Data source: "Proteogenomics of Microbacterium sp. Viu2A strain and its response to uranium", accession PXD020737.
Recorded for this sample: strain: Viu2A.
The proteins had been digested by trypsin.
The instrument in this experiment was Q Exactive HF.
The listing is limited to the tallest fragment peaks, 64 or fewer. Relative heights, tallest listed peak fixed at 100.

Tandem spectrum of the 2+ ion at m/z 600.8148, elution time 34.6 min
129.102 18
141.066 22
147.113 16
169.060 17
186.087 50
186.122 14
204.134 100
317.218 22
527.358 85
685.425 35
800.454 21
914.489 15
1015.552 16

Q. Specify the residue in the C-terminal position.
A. That is lysine (K).

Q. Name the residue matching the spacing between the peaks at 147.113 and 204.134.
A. A gap of 57.021 fits glycine (G), residue mass 57.021.

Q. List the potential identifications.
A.
1. ANTNDGTPLIGK (confident)

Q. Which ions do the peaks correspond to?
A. y1 = 147.113, y2 = 204.134, y3 = 317.218, y5 = 527.358, y7 = 685.425, y8 = 800.454, y9 = 914.489, b2 = 186.087, y1-H2O = 129.102, y2-H2O = 186.122, b2-NH3 = 169.060

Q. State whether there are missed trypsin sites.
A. The peptide contains none.